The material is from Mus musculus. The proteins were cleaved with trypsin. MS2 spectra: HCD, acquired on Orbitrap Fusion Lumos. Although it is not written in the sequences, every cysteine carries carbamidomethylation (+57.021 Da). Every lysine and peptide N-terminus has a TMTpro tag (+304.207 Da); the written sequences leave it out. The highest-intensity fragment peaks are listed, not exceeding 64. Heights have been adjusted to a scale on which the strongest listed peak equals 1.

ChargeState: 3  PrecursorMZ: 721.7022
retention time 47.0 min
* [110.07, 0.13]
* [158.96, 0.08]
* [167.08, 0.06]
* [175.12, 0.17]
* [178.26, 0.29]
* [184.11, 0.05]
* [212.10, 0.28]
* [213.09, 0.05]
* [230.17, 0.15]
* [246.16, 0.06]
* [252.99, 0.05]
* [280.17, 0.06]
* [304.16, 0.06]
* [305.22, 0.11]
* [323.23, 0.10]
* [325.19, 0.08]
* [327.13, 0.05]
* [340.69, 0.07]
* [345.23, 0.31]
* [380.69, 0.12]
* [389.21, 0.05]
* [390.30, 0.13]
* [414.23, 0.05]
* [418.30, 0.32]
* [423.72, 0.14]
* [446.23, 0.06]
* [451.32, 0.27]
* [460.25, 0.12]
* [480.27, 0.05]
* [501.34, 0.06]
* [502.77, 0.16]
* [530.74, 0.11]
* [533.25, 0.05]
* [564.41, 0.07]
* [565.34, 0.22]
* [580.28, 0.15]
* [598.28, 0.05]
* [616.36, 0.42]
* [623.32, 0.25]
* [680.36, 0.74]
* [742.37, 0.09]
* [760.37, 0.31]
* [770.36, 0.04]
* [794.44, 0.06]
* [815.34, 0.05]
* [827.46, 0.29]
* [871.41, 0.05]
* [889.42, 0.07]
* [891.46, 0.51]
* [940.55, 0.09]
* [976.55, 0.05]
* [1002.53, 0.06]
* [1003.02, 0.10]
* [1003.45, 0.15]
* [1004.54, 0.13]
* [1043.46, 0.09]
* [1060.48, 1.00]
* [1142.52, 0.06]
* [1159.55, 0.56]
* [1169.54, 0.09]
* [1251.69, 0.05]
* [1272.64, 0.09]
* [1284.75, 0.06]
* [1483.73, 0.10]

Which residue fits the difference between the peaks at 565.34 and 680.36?
The match is aspartate (D): gap 115.02, residue mass 115.03.

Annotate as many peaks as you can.
m/z 110.07: imm(H)
m/z 175.12: y1
m/z 184.11: internal PN-CO
m/z 212.10: internal PN
m/z 213.09: internal DP
m/z 246.16: y2
m/z 305.22: cleaved tag
m/z 325.19: internal PNI
m/z 327.13: internal DPN
m/z 345.23: y3
m/z 380.69: y6(2+)
m/z 390.30: a1
m/z 418.30: b1
m/z 460.25: y4
m/z 501.34: b2-CH4SO
m/z 530.74: y9(2+)
m/z 565.34: b2
m/z 580.28: y10(2+)
m/z 616.36: b3-CH4SO
m/z 623.32: y5
m/z 680.36: b3
m/z 742.37: y13(2+)
m/z 760.37: y6
m/z 827.46: b5-CH4SO
m/z 871.41: y7-H2O
m/z 889.42: y7
m/z 891.46: b5
m/z 940.55: b6-CH4SO
m/z 976.55: a6
m/z 1004.54: b6
m/z 1043.46: y9-NH3
m/z 1060.48: y9
m/z 1142.52: y10-NH3
m/z 1159.55: y10
m/z 1272.64: y11
m/z 1483.73: y13

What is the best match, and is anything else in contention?
IM(ox)DPNIVGNEHYDVAR - 0.99